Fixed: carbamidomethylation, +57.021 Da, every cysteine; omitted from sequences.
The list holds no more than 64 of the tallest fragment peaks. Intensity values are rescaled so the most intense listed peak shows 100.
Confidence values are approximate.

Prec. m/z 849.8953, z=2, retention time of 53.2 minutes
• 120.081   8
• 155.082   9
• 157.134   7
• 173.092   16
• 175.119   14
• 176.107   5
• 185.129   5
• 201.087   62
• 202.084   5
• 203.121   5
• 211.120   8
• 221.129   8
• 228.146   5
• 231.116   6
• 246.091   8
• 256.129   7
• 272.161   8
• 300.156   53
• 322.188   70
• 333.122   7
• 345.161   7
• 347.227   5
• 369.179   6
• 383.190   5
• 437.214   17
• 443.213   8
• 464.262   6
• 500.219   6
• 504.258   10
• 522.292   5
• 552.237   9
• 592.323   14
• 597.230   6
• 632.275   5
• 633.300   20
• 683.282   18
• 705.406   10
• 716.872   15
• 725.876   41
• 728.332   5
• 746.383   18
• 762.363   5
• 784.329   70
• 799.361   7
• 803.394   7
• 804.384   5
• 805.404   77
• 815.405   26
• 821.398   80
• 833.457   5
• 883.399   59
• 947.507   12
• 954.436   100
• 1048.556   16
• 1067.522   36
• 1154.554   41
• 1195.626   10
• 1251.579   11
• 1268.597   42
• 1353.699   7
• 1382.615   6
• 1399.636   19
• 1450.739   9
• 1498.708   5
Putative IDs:
  AEVMNSLAVTMDDFR (99%)
Modifications: none | Molecular formula: C71H115N19O25S2 | Monoisotopic mass: 1697.7753 Da | Precursor mass error: +0.4 ppm | Intensity explained: 61% | Cleavages seen: 13 of 14 | Source protein: Transitional endoplasmic reticulum ATPase (VCP, P55072) | Order not shown by the fragments: A1-E2
Annotated peaks:
* 120.08 = imm F
* 157.13 = internal LA-CO
* 173.09 = a2
* 175.12 = y1
* 185.13 = internal LA
* 201.09 = b2
* 202.08 = internal NS
* 203.12 = internal VM-CO
* 231.12 = internal VM
* 246.09 = internal MN
* 272.16 = a3
* 300.16 = b3
* 322.19 = y2
* 333.12 = internal MNS
* 345.16 = internal VMN
* 437.21 = y3
* 552.24 = y4
* 632.28 = b6
* 683.28 = y5
* 728.33 = b7-NH3
* 784.33 = y6
* 799.36 = b8-NH3
* 883.40 = y7
* 954.44 = y8
* 1067.52 = y9
* 1154.55 = y10
* 1251.58 = y11-NH3
* 1268.60 = y11
* 1382.62 = y12-NH3
* 1399.64 = y12
* 1498.71 = y13

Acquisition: Material from Homo sapiens was analysed. Precursor fragmentation: HCD.